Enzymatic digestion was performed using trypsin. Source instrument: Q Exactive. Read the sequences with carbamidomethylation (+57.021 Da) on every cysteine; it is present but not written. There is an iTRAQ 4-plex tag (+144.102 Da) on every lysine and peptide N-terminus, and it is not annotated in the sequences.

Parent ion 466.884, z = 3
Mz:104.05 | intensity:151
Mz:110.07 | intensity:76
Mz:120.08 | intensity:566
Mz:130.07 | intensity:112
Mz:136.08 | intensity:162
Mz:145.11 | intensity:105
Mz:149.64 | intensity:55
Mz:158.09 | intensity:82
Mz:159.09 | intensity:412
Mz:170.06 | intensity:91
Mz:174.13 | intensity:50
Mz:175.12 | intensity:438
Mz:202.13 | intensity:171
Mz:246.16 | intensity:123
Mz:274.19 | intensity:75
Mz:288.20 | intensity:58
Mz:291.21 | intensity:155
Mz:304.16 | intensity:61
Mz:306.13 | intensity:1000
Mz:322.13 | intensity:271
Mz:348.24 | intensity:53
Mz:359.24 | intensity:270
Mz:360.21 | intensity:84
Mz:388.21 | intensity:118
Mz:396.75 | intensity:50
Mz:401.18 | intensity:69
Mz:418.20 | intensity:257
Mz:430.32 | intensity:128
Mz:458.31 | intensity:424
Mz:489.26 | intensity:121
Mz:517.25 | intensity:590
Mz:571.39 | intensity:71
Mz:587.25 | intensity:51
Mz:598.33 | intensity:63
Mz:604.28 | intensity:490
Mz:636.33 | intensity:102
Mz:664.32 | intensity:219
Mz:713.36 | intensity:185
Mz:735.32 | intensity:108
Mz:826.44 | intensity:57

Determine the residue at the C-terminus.
Residue: arginine (R).

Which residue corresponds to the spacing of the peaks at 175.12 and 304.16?
The gap amounts to 129.04; the matching residue is glutamate (E) at residue mass 129.04.

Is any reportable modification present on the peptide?
Nope.

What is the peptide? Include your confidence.
1. GWEFMWNER	confident

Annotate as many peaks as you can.
m/z 104.05: M immonium
m/z 120.08: F immonium
m/z 145.11: whole tag
m/z 158.09: y1-NH3
m/z 159.09: W immonium
m/z 174.13: a1
m/z 175.12: y1
m/z 202.13: b1
m/z 304.16: y2
m/z 360.21: a2
m/z 388.21: b2
m/z 401.18: y3-NH3
m/z 418.20: y3
m/z 489.26: a3
m/z 517.25: b3
m/z 587.25: y4-NH3
m/z 604.28: y4
m/z 636.33: a4
m/z 664.32: b4
m/z 735.32: y5

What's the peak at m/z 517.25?
The peak at m/z 517.25 is assigned to b3, which represents the first 3 residues (GWE), charge 1+.

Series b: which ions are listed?
b1, b2, b3 and b4.